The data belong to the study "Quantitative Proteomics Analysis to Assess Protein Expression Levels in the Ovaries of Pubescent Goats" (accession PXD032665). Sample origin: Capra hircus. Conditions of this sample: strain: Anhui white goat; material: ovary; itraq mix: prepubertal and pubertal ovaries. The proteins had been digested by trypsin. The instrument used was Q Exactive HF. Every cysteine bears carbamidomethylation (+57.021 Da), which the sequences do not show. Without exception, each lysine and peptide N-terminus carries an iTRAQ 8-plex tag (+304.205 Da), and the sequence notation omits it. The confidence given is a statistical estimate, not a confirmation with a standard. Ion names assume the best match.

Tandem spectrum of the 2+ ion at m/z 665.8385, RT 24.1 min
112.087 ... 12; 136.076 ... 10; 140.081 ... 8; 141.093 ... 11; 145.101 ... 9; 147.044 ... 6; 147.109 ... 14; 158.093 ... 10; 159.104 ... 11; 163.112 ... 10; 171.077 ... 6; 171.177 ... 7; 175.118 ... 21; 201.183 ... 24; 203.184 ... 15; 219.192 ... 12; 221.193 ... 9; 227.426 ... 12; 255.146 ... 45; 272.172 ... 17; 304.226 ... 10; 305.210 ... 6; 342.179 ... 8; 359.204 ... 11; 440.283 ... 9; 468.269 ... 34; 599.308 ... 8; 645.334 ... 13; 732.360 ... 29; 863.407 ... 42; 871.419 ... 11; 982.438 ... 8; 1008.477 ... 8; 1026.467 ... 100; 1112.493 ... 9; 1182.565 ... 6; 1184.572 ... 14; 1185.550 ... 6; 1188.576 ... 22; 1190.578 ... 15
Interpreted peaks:
ion	m/z
y(1) +R	175.118
y(2) +P	272.172
y(3) +S	359.204
y(6) +GQT	645.334
y(7) +S	732.360
y(8) +M	863.407
b(1) +Y	468.269
b(2) +M	599.308
b(5) +SGQ	871.419
y(1)-NH3	158.093
y(2)-NH3	255.146
y(3)-NH3	342.179
a(1)	440.283
imm(R-NH3)	112.087
imm(Y)	136.076
intact tag	305.210
Top hit: YMSGQTSPR
Match confidence: 0.99
PTMs: only the fixed ones
Calculated monoisotopic mass: 1329.6654 Da
Precursor error: -2.2 ppm
Bonds covered: 7 of 8